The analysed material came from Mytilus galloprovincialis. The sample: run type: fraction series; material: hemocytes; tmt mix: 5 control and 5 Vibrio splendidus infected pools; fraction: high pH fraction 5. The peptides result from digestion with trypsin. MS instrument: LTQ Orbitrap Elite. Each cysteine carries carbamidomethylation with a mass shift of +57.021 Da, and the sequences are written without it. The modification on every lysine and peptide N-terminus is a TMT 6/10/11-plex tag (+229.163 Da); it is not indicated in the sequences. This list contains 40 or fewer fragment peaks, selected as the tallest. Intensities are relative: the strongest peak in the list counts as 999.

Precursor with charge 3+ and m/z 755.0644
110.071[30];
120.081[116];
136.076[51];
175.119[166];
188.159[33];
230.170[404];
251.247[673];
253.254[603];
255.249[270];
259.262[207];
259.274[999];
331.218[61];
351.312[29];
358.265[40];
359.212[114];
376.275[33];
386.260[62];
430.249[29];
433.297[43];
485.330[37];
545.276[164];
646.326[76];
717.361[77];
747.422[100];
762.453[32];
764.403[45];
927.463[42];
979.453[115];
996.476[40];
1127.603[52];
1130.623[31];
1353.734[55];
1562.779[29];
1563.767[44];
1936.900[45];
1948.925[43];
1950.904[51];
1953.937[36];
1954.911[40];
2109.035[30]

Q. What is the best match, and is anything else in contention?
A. EADTAFDKYTQNFVR (confident)

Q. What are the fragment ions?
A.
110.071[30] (?);
120.081[116] (immonium F);
136.076[51] (immonium Y);
175.119[166] (y1);
188.159[33] (?);
230.170[404] (whole tag);
251.247[673] (?);
253.254[603] (?);
255.249[270] (?);
259.262[207] (?);
259.274[999] (?);
331.218[61] (a1);
351.312[29] (?);
358.265[40] (?);
359.212[114] (b1);
376.275[33] (?);
386.260[62] (?);
430.249[29] (b2);
433.297[43] (?);
485.330[37] (?);
545.276[164] (b3);
646.326[76] (b4);
717.361[77] (b5);
747.422[100] (?);
762.453[32] (?);
764.403[45] (y6);
927.463[42] (y7);
979.453[115] (b7);
996.476[40] (?);
1127.603[52] (?);
1130.623[31] (?);
1353.734[55] (?);
1562.779[29] (?);
1563.767[44] (?);
1936.900[45] (?);
1948.925[43] (?);
1950.904[51] (?);
1953.937[36] (?);
1954.911[40] (?);
2109.035[30] (?)

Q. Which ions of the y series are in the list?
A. y1, y6 and y7.

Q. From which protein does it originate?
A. EF-hand domain-containing protein (MGAL_10B006061, A0A8B6FWZ8), residues 249 to 263.

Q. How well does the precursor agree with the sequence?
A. Expected m/z 755.0635; deviation +1.2 ppm.

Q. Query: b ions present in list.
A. b1, b2, b3, b4, b5 and b7.